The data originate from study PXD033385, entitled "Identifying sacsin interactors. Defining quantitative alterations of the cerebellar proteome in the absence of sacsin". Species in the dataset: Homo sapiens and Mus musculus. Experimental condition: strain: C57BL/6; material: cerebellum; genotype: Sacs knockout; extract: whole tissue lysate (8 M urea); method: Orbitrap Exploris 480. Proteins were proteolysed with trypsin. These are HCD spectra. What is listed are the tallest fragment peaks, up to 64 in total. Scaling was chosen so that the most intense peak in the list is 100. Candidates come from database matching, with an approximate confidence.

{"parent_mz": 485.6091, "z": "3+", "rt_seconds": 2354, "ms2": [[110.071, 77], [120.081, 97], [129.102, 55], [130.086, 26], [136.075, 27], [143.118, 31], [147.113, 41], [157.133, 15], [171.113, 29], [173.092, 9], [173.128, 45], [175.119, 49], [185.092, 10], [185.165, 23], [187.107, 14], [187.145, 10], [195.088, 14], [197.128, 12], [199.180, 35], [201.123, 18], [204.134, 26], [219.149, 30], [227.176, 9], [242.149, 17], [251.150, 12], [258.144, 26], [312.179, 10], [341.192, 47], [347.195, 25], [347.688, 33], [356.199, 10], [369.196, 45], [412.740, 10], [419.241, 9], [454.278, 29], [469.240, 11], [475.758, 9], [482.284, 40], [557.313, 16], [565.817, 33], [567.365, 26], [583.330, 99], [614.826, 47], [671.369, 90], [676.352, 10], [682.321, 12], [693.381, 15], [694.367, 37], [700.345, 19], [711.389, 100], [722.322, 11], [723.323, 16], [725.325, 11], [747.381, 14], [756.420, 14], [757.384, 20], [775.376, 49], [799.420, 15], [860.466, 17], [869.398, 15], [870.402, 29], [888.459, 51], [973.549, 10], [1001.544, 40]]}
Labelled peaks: 147.113 y1 +K, 204.134 y2 +G, 341.192 y3 +H, 454.278 y4 +L, 567.365 y5 +L, 557.313 y10 2+, 614.826 y11 2+ +D, 671.369 y12 2+ +L, 227.176 b2 +IL, 775.376 b7, 888.459 b8 +I, 1001.544 b9 +L, 129.102 y1-H2O, 130.086 y1-NH3, 187.107 y2-NH3, 419.241 y8-NH3 2+, 199.180 a2, 747.381 a7, 860.466 a8, 973.549 a9, 110.071 H immonium
Assignment: ILDRCSSILLHGK
Probability correct: 99%
Mods: none; Elemental formula: C63H111N19O18S; Precursor mass error: -1.4 ppm; Matched intensity: 39%; Bonds covered: 9 of 12; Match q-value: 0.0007; Measured neutral mass: 1453.805 Da